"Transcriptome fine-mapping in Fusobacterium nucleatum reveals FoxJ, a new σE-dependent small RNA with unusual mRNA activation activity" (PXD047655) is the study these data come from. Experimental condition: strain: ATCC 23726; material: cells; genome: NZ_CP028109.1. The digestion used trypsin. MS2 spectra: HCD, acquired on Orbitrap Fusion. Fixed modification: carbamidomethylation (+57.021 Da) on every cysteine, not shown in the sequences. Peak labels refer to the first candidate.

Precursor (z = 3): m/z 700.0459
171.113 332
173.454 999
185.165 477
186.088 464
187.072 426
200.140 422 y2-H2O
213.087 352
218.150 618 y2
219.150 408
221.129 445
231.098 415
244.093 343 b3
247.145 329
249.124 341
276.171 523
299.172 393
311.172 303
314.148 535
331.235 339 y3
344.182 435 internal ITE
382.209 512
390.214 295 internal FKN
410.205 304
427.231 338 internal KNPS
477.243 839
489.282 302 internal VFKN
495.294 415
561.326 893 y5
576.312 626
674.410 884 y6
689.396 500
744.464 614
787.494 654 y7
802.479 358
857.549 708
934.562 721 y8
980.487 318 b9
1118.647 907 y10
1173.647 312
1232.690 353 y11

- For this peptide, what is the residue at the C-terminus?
  K, that is, lysine.

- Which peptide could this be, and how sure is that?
  GGETFVFKNPSFLITELAK
P(correct): 99%
Apparently also in the isolation window: DASLEANQIDEILLVGGSTR, charge 3, m/z 701.03; its peaks: 187.07: b2, 477.24: y5, 576.31: y6, 689.40: y7, 802.48: y8